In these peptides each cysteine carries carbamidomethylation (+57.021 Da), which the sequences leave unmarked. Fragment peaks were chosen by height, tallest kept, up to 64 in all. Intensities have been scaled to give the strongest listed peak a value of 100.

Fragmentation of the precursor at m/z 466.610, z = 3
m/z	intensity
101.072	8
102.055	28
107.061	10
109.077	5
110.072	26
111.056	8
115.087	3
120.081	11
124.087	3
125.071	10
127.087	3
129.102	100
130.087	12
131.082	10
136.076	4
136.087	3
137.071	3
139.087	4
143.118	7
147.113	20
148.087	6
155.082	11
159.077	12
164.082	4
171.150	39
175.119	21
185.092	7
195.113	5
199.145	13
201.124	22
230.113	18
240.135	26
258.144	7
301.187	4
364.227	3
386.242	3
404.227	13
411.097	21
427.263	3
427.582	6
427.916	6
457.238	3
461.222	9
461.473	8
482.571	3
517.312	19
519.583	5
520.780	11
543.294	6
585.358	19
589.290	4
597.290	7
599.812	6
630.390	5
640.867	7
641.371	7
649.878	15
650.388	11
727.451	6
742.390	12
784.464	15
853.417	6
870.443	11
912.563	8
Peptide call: VEKEKGPILTQR - confident
Backbone bonds with an ion: 9 of 11
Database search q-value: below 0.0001
Source protein: Ankyrin-2 (ANK2, Q01484)
Organism: Homo sapiens
Residues whose order the peaks leave open: K3-E4, T10-Q11
Peak assignments:
* 101.072 = imm(Q)
* 102.055 = imm(E)
* 175.119 = y1
* 201.124 = a2
* 364.227 = y6 2+
* 386.242 = internal KEK
* 404.227 = y3
* 517.312 = y4
* 585.358 = y10 2+
* 630.390 = y5
* 640.867 = y11-H2O 2+
* 641.371 = y11-NH3 2+
* 649.878 = y11 2+
* 727.451 = y6
* 784.464 = y7
* 912.563 = y8

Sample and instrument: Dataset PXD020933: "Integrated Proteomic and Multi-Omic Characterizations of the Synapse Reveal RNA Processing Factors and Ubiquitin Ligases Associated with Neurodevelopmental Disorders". The study's record names Homo sapiens and Mus musculus. Recorded for this sample: strain: hiPSC-derived induced neurons; material: induced neurons; time: 3 weeks; extract: postsynaptic density fraction. Digestion: trypsin. Instrument used: Q Exactive. Fragmentation used: HCD.